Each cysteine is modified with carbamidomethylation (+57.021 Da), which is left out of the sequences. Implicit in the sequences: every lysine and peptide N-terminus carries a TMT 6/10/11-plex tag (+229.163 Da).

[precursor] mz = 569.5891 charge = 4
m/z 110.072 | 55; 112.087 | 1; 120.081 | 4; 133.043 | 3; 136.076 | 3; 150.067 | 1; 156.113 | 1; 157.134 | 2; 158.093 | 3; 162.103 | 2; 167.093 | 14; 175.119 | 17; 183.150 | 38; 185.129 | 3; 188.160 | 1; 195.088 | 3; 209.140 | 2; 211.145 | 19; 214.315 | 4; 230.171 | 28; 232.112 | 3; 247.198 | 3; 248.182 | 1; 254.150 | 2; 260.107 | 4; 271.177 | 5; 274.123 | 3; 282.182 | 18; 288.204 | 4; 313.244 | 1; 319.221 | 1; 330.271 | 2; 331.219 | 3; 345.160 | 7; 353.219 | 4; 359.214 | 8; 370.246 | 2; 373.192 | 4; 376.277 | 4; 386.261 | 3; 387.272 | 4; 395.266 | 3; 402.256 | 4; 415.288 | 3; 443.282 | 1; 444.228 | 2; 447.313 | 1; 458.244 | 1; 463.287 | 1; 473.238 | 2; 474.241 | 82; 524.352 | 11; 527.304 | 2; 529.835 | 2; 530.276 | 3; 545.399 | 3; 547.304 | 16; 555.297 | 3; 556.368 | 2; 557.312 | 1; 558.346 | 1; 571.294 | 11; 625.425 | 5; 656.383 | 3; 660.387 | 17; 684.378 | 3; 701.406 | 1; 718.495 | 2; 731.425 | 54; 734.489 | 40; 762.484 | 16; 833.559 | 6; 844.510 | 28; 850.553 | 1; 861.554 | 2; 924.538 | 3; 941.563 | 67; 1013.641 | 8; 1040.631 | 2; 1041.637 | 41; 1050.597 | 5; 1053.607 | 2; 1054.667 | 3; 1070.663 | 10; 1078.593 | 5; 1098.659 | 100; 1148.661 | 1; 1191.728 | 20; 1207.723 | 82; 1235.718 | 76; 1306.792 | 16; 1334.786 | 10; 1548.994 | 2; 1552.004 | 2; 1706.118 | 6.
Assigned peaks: 175.12 y1+ +R; 288.20 y2+ +L; 387.27 y3+ +V; 547.30 y4+ +C; 660.39 y5+ +L; 731.43 y6+ +A; 844.51 y7+ +L; 941.56 y8+ +P; 1040.63 y9+ +V; 359.21 b1+ +E; 474.24 b2+ +D; 571.29 b3+ +P; 684.38 b4+ +L; 1041.64 b5+ +K; 1098.66 b6+ +G; 1235.72 b7+ +H; 1334.79 b8+ +V; 158.09 y1-NH3+; 271.18 y2-NH3+; 370.25 y3-NH3+; 530.28 y4-NH3+; 924.54 y8-NH3+; 331.22 a1+; 656.38 a4+; 1013.64 a5+; 1070.66 a6+; 1207.72 a7+; 1306.79 a8+; 157.13 internal LA-CO; 167.09 internal GH-CO; 183.15 internal PL-CO; 185.13 internal LA; 195.09 internal GH; 211.15 internal PL; 232.11 internal CV-CO; 260.11 internal CV; 274.12 internal LC; 282.18 internal PLA; 345.16 internal ALC; 373.19 internal LCV; 395.27 internal PLAL; 415.29 internal KG; 444.23 internal ALCV; 458.24 internal LALC; 555.30 internal PLALC; 625.43 internal PLKG; 762.48 internal PLKGH; 861.55 internal PLKGHV; 110.07 Imm-H; 112.09 Imm-R-NH3; 133.04 Imm-C(cam); 230.17 whole tag
Rank 1: EDPLKGHVPLALCVLR (0.99)
Modifications: only the fixed ones | Mass error: -0.7 ppm | Intensity explained: 85% | Cleavages seen: 15 of 15 | From protein: Acyl-CoA synthetase short-chain family member 3, mitochondrial (ACSS3, Q9H6R3) | Location: 590-605 | Order taken from the database: none

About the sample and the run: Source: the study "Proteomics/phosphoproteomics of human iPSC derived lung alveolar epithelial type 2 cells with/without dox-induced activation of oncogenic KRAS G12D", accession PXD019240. The sample is from Homo sapiens. Recorded for this sample: strain: iPSC line with NKX2-1 GFP and SFTPC tdTomato reporters; material: iPSC-derived alveolar epithelial type 2 cells; genotype: doxycycline-inducible KRAS G12D in AAVS1; extract: whole proteome; tmt mix: doxycycline vs vehicle. Digest: trypsin. Which instrument? Q Exactive HF-X. The peak lists were processed by MaxQuant, which moves fragments of known charge to their 1+ m/z.